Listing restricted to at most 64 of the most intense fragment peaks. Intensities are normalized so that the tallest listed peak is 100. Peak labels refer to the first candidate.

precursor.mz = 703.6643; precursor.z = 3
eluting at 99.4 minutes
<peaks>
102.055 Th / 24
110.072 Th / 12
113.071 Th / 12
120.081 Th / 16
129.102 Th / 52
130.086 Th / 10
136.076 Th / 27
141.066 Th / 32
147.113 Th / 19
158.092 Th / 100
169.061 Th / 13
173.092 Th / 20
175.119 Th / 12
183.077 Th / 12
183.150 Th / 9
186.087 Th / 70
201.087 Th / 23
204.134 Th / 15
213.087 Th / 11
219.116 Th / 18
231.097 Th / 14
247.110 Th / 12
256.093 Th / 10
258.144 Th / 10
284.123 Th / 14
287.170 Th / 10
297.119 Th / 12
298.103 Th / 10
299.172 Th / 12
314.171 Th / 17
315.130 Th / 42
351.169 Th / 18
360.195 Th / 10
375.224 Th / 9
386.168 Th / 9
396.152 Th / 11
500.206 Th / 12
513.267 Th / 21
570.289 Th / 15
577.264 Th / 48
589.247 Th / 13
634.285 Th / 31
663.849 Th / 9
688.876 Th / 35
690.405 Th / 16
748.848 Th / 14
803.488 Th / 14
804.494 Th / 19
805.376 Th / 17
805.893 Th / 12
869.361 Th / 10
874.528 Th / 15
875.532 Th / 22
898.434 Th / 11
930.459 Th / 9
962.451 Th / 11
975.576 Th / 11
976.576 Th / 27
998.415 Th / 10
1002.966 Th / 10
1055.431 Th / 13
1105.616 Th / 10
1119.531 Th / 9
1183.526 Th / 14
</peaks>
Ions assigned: 147.113 [y1 +K] | 204.134 [y2 +G] | 351.169 [y3 +M(+15.99)] | 577.264 [y5 +PE] | 869.361 [y7 +YE] | 998.415 [y8 +E] | 1183.526 [y9 +K(+57.02)] | 748.848 [y12²⁺ +EAL] | 962.451 [y16²⁺] | 186.087 [b2 +NA] | 315.130 [b3 +E] | 500.206 [b5 +NA] | 129.102 [y1-H2O] | 130.086 [y1-NH3] | 287.170 [y3-CH4SO] | 513.267 [y5-CH4SO] | 805.376 [y7-CH4SO] | 1119.531 [y9-CH4SO] | 930.459 [y16-CH4SO²⁺] | 169.061 [b2-NH3] | 297.119 [b3-H2O] | 298.103 [b3-NH3] | 158.092 [a2] | 299.172 [internal NAI] | 314.171 [internal AIE] | 386.168 [internal AENA] | 102.055 [immonium E] | 136.076 [immonium Y]
Best match: NAENAIEALK(+57.02)EYEPEM(+15.99)GK - low; or NAENAIEALKE(+57.02)YEPEM(+15.99)GK - very low
Precursor neutral mass: 2107.971 Da

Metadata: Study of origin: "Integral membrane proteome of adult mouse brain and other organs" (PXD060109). Sample from Mus musculus. The sample: genotype: wild type; material: skeletal muscle; extract: integral membrane fraction (carbonate-extracted); time: adult. Protease for the digest: trypsin.